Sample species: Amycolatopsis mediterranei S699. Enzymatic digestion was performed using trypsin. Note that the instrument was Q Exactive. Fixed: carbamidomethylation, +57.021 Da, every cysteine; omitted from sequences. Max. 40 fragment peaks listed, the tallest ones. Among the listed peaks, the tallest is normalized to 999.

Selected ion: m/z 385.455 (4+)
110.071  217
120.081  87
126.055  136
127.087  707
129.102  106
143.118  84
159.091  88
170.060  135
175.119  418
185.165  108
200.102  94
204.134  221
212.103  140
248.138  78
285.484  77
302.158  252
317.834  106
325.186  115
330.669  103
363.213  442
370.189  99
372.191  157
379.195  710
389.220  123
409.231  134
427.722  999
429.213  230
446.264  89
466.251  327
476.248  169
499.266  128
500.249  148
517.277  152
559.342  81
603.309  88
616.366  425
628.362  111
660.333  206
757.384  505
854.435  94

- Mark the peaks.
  [(175.12, "y1"), (409.23, "y3"), (466.25, "y4"), (603.31, "y5"), (302.16, "y5^2"), (660.33, "y6"), (330.67, "y6^2"), (757.38, "y7"), (379.20, "y7^2"), (854.44, "y8"), (427.72, "y8^2"), (285.48, "y8^3"), (476.25, "y9^2"), (317.83, "y9^3"), (389.22, "b3"), (517.28, "b5"), (372.19, "b3-NH3"), (429.21, "b4-NH3"), (499.27, "b5-H2O"), (500.25, "b5-NH3"), (248.14, "a2"), (200.10, "int(GAA)"), (110.07, "imm H"), (120.08, "imm F")]

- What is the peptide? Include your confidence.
  QFLGAAPPPGHGPHR
Est. probability: 0.99

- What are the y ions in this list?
  y1, y3, y4, y5, y6, y7, y8 and y9.